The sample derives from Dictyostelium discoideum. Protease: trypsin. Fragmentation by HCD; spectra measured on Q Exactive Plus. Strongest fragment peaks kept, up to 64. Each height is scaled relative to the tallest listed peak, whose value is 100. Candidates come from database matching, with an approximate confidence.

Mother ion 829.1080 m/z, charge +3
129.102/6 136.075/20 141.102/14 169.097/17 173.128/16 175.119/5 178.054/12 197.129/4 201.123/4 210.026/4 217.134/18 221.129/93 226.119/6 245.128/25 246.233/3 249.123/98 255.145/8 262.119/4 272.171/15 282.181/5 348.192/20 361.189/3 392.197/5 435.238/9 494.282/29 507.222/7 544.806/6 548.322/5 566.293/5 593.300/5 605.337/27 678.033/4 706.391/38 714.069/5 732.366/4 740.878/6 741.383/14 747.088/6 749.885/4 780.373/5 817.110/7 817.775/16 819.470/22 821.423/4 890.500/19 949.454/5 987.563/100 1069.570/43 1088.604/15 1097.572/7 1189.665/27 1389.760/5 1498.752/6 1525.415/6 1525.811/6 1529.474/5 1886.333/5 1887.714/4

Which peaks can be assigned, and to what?
175.119  y(1)+ +R
272.171  y(2)+ +P
435.238  y(3)+ +Y
548.322  y(4)+ +L
605.337  y(5)+ +G
706.391  y(6)+ +T
819.470  y(7)+ +I
890.500  y(8)+ +A
987.563  y(9)+ +P
494.282  y(9)++
1088.604  y(10)+ +T
544.806  y(10)++
1189.665  y(11)+ +T
1389.760  y(13)+ +SI
1069.570  y(19)++
249.123  b(2)+ +TF
348.192  b(3)+ +V
1498.752  b(13)+
749.885  b(13)++
255.145  y(2)-NH3+
740.878  b(13)-H2O++
741.383  b(13)-NH3++
221.129  a(2)+
141.102  PA-CO internal
169.097  PA internal
173.128  SI-CO internal
197.129  VP internal
201.123  SI internal
217.134  PF-CO internal
245.128  PF internal
282.181  PAI internal
392.197  PFF internal
507.222  PFFD internal
136.075  imm. Y

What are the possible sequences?
TFVPFFDKNSITTPAITGLYPR
Assignment confidence: 0.99
Alternative assignments: none in contention

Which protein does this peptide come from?
Bacterial transferase hexapeptide repeat-containing protein (DDB_G0278597, Q54YS4), residues 63 to 84.

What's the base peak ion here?
What appears at m/z 987.563 is y(9)+, namely the last 9 residues (PAITGLYPR), charge 1+.

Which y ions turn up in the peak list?
y1, y2, y3, y4, y5, y6, y7, y8, y9, y10, y11, y13 and y19.